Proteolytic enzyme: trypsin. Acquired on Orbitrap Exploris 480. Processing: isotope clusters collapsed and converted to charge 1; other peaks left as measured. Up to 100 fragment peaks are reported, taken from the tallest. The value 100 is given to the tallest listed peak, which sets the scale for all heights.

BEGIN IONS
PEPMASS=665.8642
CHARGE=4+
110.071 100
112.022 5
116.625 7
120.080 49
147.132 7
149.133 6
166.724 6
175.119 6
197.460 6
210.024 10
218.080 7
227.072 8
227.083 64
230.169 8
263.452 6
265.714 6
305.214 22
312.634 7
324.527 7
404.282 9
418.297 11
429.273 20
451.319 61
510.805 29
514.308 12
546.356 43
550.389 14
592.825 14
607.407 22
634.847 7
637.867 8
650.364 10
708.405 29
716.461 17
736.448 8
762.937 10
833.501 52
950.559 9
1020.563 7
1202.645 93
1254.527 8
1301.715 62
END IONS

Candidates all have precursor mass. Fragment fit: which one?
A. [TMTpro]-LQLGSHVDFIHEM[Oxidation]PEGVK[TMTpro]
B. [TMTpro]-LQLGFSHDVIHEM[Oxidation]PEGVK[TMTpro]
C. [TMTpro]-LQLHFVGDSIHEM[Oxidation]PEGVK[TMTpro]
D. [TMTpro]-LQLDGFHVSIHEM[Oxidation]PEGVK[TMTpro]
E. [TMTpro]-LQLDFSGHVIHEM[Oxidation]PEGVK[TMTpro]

B. Per candidate, the matched b and y ions number 9 for A, 11 for B, 8 for C, 8 for D and 9 for E.

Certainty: 0.99
Interpreted peaks: [(110.071, "immonium H"), (120.080, "immonium F"), (305.214, "intact tag"), (418.297, "b1"), (451.319, "y1"), (546.356, "b2"), (550.389, "y2"), (592.825, "b8-H2O++"), (607.407, "y3"), (716.461, "b4"), (736.448, "y4"), (833.501, "y5"), (950.559, "b6"), (1202.645, "b8"), (1301.715, "b9")]